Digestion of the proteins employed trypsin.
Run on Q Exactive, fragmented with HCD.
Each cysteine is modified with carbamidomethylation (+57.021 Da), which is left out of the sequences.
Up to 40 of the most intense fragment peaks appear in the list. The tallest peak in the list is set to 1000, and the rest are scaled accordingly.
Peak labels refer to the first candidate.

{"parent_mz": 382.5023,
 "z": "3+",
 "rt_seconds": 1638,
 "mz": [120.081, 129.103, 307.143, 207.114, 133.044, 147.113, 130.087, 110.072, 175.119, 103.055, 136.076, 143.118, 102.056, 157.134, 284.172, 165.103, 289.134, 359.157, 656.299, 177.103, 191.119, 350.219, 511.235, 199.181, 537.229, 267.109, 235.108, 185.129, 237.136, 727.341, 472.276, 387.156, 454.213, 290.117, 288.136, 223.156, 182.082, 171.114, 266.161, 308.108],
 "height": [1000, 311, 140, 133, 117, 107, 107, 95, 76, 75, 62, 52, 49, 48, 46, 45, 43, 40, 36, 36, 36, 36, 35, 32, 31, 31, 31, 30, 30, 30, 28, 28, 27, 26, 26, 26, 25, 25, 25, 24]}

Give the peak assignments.
102.056 is immonium E, 120.081 is immonium F, 129.103 is y1-H2O+, 130.087 is y1-NH3+, 133.044 is immonium C(cam), 147.113 is y1+, 289.134 is y2-H2O+, 290.117 is y2-NH3+, 307.143 is y2+, 308.108 is int. FC, 359.157 is int. KDD, 454.213 is y3+, 511.235 is y4+

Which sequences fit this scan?
* FKDDEGFCK [0.99]

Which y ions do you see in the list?
y1, y2, y3 and y4.